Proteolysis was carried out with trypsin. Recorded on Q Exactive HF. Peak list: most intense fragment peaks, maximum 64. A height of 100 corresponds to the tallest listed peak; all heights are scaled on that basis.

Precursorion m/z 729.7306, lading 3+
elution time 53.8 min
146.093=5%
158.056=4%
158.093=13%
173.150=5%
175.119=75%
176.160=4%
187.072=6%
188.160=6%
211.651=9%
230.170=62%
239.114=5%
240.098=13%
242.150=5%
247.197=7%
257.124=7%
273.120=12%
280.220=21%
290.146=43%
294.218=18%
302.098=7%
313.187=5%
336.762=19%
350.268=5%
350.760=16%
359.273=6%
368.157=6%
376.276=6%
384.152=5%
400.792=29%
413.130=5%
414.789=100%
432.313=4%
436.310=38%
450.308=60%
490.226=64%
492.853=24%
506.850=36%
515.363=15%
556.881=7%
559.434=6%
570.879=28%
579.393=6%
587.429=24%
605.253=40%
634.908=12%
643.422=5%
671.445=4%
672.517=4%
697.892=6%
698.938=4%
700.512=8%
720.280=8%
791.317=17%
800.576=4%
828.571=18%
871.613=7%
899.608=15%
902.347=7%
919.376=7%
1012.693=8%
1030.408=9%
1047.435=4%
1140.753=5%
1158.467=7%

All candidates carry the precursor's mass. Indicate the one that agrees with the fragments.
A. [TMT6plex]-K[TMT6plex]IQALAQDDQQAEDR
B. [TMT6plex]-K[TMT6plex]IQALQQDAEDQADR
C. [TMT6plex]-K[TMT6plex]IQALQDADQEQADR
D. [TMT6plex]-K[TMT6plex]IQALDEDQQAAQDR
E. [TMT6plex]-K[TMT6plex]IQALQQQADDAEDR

The answer is [TMT6plex]-K[TMT6plex]IQALQQQADDAEDR, option E.

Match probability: 99%
Ions assigned: y1 at 175.119, y2 at 290.146, y4 at 490.226, y5 at 605.253, y6 at 720.280, y7 at 791.317, y8 at 919.376, y9 at 1047.435, b1 at 587.429, b1^2 at 294.218, b2 at 700.512, b2^2 at 350.760, b3 at 828.571, b3^2 at 414.789, b4 at 899.608, b4^2 at 450.308, b5 at 1012.693, b5^2 at 506.850, b6 at 1140.753, b6^2 at 570.879, b7^2 at 634.908, b8^2 at 698.938, y1-NH3 at 158.093, y2-NH3 at 273.120, y8-NH3 at 902.347, y9-NH3 at 1030.408, y10-NH3 at 1158.467, a1 at 559.434, a2 at 672.517, a3 at 800.576, a4 at 871.613, internal-AD at 187.072, internal-IQ at 242.150, internal-QQ at 257.124, internal-ADD at 302.098, internal-IQA at 313.187, tag ion at 230.170